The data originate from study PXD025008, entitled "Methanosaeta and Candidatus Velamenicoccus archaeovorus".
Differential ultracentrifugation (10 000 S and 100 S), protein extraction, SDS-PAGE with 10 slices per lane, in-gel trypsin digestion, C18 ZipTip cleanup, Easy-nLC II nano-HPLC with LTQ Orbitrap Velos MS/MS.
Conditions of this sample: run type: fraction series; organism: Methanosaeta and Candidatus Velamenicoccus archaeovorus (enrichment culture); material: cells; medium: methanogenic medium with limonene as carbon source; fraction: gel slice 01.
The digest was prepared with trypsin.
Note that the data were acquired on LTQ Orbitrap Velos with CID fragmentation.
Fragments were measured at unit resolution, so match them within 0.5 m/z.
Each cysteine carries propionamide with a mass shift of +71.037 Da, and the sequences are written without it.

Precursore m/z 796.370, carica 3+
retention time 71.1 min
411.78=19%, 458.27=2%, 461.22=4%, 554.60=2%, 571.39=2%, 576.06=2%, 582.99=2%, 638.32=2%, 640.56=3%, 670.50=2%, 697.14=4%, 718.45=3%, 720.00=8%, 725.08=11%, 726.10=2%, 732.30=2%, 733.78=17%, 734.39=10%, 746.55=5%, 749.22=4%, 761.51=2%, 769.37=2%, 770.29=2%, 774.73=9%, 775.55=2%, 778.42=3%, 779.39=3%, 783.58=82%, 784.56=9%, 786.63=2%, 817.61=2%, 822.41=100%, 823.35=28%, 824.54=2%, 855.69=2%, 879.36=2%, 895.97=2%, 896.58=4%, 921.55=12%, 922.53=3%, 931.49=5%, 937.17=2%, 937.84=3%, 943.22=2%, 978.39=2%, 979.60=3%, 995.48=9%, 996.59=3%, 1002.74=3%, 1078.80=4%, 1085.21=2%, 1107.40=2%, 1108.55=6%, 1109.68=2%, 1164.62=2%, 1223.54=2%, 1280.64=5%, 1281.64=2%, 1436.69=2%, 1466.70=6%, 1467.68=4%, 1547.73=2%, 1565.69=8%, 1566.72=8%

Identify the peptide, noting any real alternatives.
FAETDNAFVIDGWVPSDQYGR
Reliability: 99%
Could also be: n/a

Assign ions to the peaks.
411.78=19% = y7²⁺, 458.27=2% = n/a, 461.22=4% = y8²⁺, 554.60=2% = n/a, 571.39=2% = n/a, 576.06=2% = n/a, 582.99=2% = n/a, 638.32=2% = y5, 640.56=3% = y11²⁺, 670.50=2% = n/a, 697.14=4% = y12²⁺, 718.45=3% = n/a, 720.00=8% = n/a, 725.08=11% = b13-H2O²⁺ or y6, 726.10=2% = n/a, 732.30=2% = n/a, 733.78=17% = b13²⁺, 734.39=10% = n/a, 746.55=5% = y13²⁺, 749.22=4% = b7, 761.51=2% = n/a, 769.37=2% = n/a, 770.29=2% = n/a, 774.73=9% = b14-H2O²⁺, 775.55=2% = n/a, 778.42=3% = n/a, 779.39=3% = n/a, 783.58=82% = b14²⁺, 784.56=9% = n/a, 786.63=2% = n/a, 817.61=2% = n/a, 822.41=100% = y7, 823.35=28% = y7 M+1, 824.54=2% = n/a, 855.69=2% = n/a, 879.36=2% = b8-NH3, 895.97=2% = n/a, 896.58=4% = b8, 921.55=12% = y8, 922.53=3% = y8 M+1, 931.49=5% = n/a, 937.17=2% = n/a, 937.84=3% = n/a, 943.22=2% = n/a, 978.39=2% = n/a, 979.60=3% = n/a, 995.48=9% = b9, 996.59=3% = b9 M+1, 1002.74=3% = n/a, 1078.80=4% = b19²⁺, 1085.21=2% = n/a, 1107.40=2% = n/a, 1108.55=6% = b10, 1109.68=2% = b10 M+1, 1164.62=2% = y10, 1223.54=2% = b11, 1280.64=5% = b12, 1281.64=2% = b12 M+1, 1436.69=2% = n/a, 1466.70=6% = b13, 1467.68=4% = b13 M+1, 1547.73=2% = b14-H2O, 1565.69=8% = b14, 1566.72=8% = b14 M+1

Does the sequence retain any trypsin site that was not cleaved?
No site was missed.

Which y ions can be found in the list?
y5, y7, y8, y10, y11, y12 and y13.